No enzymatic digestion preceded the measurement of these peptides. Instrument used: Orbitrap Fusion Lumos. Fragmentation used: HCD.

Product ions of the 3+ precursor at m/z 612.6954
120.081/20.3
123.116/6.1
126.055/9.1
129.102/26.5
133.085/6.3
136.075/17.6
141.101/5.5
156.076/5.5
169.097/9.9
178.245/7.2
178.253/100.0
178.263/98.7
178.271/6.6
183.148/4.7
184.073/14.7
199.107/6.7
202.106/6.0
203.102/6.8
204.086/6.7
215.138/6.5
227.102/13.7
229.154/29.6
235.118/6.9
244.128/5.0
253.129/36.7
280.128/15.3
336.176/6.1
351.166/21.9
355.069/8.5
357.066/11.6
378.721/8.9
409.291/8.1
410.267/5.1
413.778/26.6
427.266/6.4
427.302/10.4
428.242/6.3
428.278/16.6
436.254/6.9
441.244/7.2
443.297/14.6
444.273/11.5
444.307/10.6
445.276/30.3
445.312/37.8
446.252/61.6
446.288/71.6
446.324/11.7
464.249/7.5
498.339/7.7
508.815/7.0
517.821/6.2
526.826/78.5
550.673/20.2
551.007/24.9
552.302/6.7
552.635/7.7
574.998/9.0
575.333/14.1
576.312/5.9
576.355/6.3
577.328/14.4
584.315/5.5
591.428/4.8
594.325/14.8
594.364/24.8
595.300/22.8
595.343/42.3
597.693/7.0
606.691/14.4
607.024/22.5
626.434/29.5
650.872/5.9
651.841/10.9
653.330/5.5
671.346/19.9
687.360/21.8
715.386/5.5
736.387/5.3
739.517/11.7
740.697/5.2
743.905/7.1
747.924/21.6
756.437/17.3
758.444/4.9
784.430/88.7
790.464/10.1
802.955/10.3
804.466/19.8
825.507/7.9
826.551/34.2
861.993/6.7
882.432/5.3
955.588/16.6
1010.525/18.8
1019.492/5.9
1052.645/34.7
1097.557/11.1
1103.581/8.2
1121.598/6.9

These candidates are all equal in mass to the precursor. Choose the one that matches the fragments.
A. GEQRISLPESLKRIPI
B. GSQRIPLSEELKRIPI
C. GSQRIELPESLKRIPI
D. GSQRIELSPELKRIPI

Result: A, GEQRISLPESLKRIPI.

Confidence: 99%
Fragment matches: {"229.154": "y_2 +PI", "498.339": "y_4 +RI", "626.434": "y_5 +K", "739.517": "y_6 +L", "826.551": "y_7 +S", "413.778": "y_7++", "955.588": "y_8 +E", "1052.645": "y_9 +P", "526.826": "y_9++", "825.507": "y_14++", "550.673": "y_14+++", "584.315": "b_5", "671.346": "b_6 +S", "336.176": "b_6++", "784.430": "b_7 +L", "441.244": "b_8++ +P", "1010.525": "b_9 +E", "1097.557": "b_10 +S", "747.924": "b_13++ +LKR", "804.466": "b_14++ +I", "517.821": "y_9-H2O++", "653.330": "b_6-H2O", "756.437": "a_7", "606.691": "p-H2O+++", "607.024": "p-NH3+++", "551.007": "y_14+++ isotope"}